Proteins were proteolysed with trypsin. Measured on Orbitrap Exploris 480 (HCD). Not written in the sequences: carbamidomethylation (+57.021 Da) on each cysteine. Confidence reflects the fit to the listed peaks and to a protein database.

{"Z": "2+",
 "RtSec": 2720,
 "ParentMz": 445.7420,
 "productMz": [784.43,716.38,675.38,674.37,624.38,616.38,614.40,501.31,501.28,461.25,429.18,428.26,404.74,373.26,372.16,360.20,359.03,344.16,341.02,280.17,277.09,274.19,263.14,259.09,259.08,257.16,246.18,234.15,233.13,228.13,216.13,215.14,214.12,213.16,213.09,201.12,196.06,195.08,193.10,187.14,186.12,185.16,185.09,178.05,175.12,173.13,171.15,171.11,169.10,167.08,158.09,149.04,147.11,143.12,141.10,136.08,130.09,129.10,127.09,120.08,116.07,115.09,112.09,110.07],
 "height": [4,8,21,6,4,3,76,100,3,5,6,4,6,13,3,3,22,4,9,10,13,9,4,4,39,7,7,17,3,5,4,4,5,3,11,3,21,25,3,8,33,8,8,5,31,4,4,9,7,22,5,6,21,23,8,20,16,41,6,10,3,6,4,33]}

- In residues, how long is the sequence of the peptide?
  It has 8 residues.

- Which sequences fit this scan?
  {"EM(+15.99)IGAVVR": "99%"}

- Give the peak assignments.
  175.12: y1 | 274.19: y2 | 373.26: y3 | 501.31: y5 | 614.40: y6 | 277.09: b2 | 158.09: y1-NH3 | 257.16: y2-NH3 | 213.09: b2-CH4SO | 259.08: b2-H2O | 372.16: b3-H2O | 228.13: internal-GAV | 112.09: immonium R-NH3

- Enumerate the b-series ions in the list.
  b2.

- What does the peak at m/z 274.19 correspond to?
  The peak at m/z 274.19 is the ion y2, which here means the last 2 residues (VR), charge 1+.

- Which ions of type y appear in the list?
  y1, y2, y3, y5 and y6.